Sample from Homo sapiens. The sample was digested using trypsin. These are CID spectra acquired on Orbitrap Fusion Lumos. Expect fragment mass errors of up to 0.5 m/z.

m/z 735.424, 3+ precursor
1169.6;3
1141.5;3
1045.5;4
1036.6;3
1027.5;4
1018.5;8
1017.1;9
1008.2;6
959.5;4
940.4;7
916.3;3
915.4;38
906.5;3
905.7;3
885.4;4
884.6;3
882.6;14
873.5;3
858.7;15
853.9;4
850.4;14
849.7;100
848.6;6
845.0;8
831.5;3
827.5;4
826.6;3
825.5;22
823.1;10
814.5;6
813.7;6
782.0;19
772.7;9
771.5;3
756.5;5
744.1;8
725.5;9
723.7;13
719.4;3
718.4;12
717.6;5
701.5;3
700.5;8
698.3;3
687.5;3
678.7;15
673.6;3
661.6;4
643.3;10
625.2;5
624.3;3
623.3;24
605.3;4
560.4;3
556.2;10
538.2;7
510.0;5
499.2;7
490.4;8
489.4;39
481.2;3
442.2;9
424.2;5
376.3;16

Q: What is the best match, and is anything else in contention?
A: [+229.1629]-AEIEVLTDSWLGTALK[+229.1629] [almost certain]

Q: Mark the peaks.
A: 376.3 -> y1 | 489.4 -> y2 | 490.4 -> y2 M+1 | 560.4 -> y3 | 643.3 -> y4-H2O | 661.6 -> y4 | 687.5 -> b10 2+ | 700.5 -> y5-H2O | 717.6 -> y11 2+ | 718.4 -> y5 | 719.4 -> y5 M+1 | 771.5 -> b5 | 772.7 -> b12 2+ | 849.7 -> b14-H2O 2+ | 858.7 -> b14 2+ | 884.6 -> b6 | 915.4 -> b15 2+